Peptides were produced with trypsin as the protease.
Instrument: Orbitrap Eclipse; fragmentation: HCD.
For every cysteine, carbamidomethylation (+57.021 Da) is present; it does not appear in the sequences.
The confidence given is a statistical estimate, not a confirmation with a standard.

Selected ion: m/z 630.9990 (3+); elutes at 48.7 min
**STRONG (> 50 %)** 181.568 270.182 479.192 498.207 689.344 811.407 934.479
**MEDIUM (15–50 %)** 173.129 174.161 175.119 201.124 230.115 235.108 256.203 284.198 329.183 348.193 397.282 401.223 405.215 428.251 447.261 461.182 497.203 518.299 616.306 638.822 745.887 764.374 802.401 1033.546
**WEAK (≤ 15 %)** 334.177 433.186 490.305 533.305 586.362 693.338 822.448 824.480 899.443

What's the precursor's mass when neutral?
First m/z − 1.00728, then × 3: 1889.975 Da.

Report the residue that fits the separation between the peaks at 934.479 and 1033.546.
The gap amounts to 99.067; the matching residue is valine (V) at residue mass 99.068.

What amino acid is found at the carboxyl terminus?
R, that is, arginine.

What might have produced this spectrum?
1) VK[Acetyl]MLTGDAVGIAKETCR	0.98

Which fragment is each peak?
{"y1 +R": 175.119, "y5": 693.338, "y6 +A": 764.374, "y8 +GI": 934.479, "y9 +V": 1033.546, "y12++ +GDA": 638.822, "y13++ +T": 689.344, "y14++ +L": 745.887, "y15++ +M": 811.407, "b2 +VK[Acetyl]": 270.182, "b3 +M": 401.223, "y15-H2O++": 802.401, "internal AKE": 329.183}

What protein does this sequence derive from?
Plasma membrane ATPase 1 (PMA1, P05030), residues 554 to 570.

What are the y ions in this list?
y1, y5, y6, y8, y9, y12, y13, y14 and y15.